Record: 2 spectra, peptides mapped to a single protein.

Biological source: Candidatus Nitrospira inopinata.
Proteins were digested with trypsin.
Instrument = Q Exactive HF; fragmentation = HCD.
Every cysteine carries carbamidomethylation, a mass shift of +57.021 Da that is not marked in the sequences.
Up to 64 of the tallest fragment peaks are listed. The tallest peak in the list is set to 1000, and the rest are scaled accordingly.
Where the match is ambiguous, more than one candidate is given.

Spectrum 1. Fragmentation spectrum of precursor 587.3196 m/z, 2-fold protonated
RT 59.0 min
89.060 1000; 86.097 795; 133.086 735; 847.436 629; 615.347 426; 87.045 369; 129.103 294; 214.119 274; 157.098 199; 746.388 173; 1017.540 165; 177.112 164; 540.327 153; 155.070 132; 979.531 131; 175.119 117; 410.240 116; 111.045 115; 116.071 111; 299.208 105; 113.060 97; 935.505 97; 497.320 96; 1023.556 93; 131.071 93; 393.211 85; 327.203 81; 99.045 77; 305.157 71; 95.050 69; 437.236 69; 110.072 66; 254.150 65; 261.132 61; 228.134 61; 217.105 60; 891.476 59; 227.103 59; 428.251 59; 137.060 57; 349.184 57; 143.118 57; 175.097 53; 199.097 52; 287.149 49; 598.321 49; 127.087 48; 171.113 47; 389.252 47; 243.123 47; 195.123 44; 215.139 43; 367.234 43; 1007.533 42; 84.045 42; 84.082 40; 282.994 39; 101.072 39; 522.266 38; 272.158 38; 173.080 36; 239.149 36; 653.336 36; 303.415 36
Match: [Carbamyl]-LGITMPEITR 85%
Peaks accounted for:
175.12  y1 +R
389.25  y3 +IT
615.35  y5 +PE
746.39  y6 +M
847.44  y7 +T
1017.54  y9 +GI
157.10  b1 +[Carbamyl]-L
214.12  b2 +G
327.20  b3 +I
428.25  b4 +T
598.32  y5-NH3
410.24  b4-H2O
129.10  a1
299.21  a3
143.12  internal-GI-CO
171.11  internal-GI
215.14  internal-IT
227.10  internal-PE
84.05  imm. E-H2O
86.10  imm. L/I

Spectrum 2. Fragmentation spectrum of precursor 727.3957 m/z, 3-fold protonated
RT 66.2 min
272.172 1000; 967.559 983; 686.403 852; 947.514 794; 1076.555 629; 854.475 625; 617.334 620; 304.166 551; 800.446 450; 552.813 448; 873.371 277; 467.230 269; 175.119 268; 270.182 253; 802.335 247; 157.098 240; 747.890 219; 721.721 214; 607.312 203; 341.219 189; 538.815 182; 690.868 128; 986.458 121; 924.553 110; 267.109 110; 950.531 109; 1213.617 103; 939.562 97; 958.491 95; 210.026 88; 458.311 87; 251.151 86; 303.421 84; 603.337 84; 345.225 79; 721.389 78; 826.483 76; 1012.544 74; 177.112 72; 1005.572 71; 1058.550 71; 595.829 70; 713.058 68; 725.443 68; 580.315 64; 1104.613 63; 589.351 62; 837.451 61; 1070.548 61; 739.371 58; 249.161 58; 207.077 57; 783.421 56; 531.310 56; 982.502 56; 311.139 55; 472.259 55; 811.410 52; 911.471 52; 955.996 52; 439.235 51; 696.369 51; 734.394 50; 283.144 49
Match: [Carbamyl]-LLARVEELHEFNPMLGLR 85%
Peaks accounted for:
175.12  y1 +R
345.23  y3 +GL
458.31  y4 +L
589.35  y5 +M
686.40  y6 +P
800.45  y7 +N
947.51  y8 +F
1076.56  y9 +E
1213.62  y10 +H
607.31  y10 2+
956.00  y16 2+
1012.54  y17 2+ +L
157.10  b1 +[Carbamyl]-L
270.18  b2 +L
341.22  b3 +A
249.16  b4 2+ +R
854.48  b7 +VEE
967.56  b8 +L
1104.61  b9 +H
552.81  b9 2+
617.33  b10 2+ +E
690.87  b11 2+ +F
747.89  b12 2+ +N
783.42  y7-NH3
1058.55  y9-H2O
911.47  y15-H2O 2+
837.45  b7-NH3
950.53  b8-NH3
739.37  b12-NH3 2+
826.48  a7
939.56  a8
721.39  parent-H2O 3+
721.72  parent-NH3 3+
251.15  internal-LH
267.11  internal-HE

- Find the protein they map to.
  Pyruvate, phosphate dikinase (ppdK, A0A0S4KV12).

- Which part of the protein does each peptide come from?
  LLARVEELHEFNPMLGLR (673-690), LGITMPEITR (694-703).

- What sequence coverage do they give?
  28 of 922 residues covered (3%).